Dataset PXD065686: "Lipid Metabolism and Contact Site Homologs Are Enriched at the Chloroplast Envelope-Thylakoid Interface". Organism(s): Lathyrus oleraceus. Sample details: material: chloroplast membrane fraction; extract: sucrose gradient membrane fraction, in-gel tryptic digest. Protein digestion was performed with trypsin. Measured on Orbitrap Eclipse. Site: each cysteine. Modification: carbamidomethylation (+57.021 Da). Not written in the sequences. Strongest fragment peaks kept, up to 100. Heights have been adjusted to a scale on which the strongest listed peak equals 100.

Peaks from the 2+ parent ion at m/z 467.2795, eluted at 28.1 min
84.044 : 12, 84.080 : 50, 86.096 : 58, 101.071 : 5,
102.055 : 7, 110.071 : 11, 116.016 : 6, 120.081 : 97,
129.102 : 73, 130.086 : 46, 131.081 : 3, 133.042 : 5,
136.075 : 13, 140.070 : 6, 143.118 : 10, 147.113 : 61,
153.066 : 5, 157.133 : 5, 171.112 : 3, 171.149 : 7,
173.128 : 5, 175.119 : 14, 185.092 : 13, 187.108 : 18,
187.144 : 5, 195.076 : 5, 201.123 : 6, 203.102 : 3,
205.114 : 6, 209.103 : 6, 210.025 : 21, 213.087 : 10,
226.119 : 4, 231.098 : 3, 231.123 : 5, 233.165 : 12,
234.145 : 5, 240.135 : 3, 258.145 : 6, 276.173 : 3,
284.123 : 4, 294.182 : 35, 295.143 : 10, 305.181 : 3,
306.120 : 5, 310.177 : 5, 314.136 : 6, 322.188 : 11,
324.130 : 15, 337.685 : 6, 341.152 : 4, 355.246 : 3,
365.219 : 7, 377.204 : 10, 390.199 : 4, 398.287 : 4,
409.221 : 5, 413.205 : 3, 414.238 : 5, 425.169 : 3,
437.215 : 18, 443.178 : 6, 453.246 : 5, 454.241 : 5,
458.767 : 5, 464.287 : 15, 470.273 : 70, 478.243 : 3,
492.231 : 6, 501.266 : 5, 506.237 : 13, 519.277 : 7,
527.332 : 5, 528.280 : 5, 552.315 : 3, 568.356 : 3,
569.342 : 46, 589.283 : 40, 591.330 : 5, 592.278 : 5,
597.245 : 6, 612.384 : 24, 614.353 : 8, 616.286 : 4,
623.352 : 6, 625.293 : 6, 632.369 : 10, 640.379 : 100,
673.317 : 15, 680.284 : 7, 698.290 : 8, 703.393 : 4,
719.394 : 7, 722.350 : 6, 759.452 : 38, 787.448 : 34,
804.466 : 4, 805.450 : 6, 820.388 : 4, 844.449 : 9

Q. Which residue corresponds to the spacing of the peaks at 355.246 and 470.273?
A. gap=115.027; residue=aspartate (D); residue mass=115.027

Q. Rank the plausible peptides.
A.
  RVVDVAFK (firm, 99%)

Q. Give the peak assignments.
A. {"84.08": "K-NH3 immonium", "120.08": "F immonium", "129.10": "y(1)-H2O", "130.09": "y(1)-NH3", "143.12": "VA-CO internal", "147.11": "y(1)", "171.11": "VA internal", "276.17": "y(2)-H2O", "294.18": "y(2)", "355.25": "b(3)", "365.22": "y(3)", "453.25": "b(4)-NH3", "458.77": "precursor-NH3^2", "464.29": "y(4)", "470.27": "b(4)", "552.32": "b(5)-NH3", "569.34": "b(5)", "612.38": "a(6)", "623.35": "b(6)-NH3", "640.38": "b(6)", "759.45": "a(7)", "787.45": "b(7)"}

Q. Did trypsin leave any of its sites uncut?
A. The missed-cleavage count is 1, with no cut after R1.

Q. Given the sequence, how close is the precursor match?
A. Error +0.1 ppm vs. calculated m/z 467.2795.